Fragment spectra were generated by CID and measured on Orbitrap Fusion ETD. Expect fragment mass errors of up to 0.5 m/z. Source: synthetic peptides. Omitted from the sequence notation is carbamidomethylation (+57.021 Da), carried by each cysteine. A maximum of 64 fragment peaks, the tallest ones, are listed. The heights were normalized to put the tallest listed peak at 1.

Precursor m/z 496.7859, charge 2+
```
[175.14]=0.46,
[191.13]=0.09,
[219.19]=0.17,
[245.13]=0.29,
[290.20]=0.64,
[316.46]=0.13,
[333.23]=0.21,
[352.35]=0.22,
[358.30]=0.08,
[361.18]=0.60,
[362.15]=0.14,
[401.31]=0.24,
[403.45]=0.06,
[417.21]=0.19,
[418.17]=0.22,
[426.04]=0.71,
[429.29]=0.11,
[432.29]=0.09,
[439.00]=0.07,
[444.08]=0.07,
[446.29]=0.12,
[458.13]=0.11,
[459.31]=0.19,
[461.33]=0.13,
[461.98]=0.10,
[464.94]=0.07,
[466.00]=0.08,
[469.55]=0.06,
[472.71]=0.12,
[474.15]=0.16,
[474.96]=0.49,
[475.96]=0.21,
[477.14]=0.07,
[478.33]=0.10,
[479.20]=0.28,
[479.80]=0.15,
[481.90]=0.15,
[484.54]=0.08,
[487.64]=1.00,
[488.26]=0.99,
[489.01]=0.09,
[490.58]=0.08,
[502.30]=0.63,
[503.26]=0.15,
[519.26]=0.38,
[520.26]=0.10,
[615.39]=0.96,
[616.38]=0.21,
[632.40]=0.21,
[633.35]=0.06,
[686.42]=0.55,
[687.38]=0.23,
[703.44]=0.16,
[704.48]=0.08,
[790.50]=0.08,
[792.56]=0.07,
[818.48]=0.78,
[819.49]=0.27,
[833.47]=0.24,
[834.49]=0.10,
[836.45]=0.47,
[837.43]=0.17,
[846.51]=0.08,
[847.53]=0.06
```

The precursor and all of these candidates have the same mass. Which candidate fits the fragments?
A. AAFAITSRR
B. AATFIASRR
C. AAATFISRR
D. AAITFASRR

A = AAFAITSRR. Matched fragment ions of the b and y series: 13 for A, 7 for B, 6 for C and 7 for D.

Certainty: firm
Peak identities:
m/z 175.14: y1
m/z 290.20: b3
m/z 333.23: a4
m/z 352.35: y6++
m/z 361.18: b4
m/z 362.15: b4 M+1
m/z 418.17: y3
m/z 426.04: y7++
m/z 446.29: a5
m/z 461.33: y8++
m/z 474.15: b5
m/z 487.64: prec-H2O++
m/z 519.26: y4
m/z 520.26: y4 M+1
m/z 632.40: y5
m/z 633.35: y5 M+1
m/z 703.44: y6
m/z 704.48: y6 M+1
m/z 790.50: a8
m/z 818.48: b8
m/z 819.49: b8 M+1
m/z 833.47: y7-NH3
m/z 834.49: y7-NH3 M+1